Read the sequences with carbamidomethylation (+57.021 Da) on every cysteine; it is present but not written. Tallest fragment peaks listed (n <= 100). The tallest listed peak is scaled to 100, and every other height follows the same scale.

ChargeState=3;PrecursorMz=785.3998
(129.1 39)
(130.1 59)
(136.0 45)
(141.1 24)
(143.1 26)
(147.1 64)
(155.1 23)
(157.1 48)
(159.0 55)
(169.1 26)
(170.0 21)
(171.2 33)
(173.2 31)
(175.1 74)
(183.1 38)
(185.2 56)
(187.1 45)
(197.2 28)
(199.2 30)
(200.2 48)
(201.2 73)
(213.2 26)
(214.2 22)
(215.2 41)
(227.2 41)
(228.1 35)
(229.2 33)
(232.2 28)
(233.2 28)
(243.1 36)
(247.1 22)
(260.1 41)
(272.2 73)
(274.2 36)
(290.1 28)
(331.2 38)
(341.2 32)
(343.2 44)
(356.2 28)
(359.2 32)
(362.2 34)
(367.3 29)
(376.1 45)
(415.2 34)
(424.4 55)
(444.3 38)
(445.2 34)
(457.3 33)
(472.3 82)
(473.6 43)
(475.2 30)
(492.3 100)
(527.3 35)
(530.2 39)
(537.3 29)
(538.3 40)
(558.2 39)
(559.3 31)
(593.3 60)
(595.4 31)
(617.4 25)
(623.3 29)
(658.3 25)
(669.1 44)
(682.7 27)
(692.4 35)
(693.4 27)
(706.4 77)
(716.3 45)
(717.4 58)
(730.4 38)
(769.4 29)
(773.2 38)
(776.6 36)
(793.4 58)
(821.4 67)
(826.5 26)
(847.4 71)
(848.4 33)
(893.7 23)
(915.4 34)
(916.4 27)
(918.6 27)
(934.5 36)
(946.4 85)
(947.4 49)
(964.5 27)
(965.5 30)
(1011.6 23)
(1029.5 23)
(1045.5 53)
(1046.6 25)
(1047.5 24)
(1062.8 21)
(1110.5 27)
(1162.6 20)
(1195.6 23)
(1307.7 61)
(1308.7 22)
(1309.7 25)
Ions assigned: 129.1 a1, 136.0 immonium Y, 157.1 y1-18, 175.1 y1, 197.2 b2-17, 232.2 y2, 343.2 b3, 424.4 b7^2+, 472.3 b4, 492.3 y4, 593.3 y5, 706.4 y6, 716.3 b6, 821.4 y7, 847.4 b7, 848.4 b7 isotope, 893.7 y15^2+, 934.5 y8, 946.4 b8, 947.4 b8 isotope, 1045.5 b9, 1046.6 b9 isotope, 1162.6 y10, 1307.7 b11, 1308.7 b11 isotope, 1309.7 y11
Potential peptides:
1. RGEEPFMVVFDLLDLTPYGR (prob. 99%)
Calculated mass: 2353.1777 Da
Error: -0.0 ppm
Share of listed intensity explained: 33%
Cleavages seen: 16 of 19
Source protein: CalU12 protein (MSMEG_4966, A0R229)
Position in protein: 181-200
Protein's organism: Mycolicibacterium smegmatis
Observed mass: 2353.178 Da
Order not shown by the fragments: R1-E3, P17-Y18

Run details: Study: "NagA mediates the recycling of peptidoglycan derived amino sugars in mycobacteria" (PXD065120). The sample material stems from Mycolicibacterium smegmatis. Sample details: material: whole cells; medium: Middlebrook 7H9; time: mid-exponential phase (OD600 0.8); genotype: wild type. Enzyme used for proteolysis: trypsin. Measurements were performed with Orbitrap Fusion as the instrument. The fragment scans are low resolution (about ±0.5 m/z).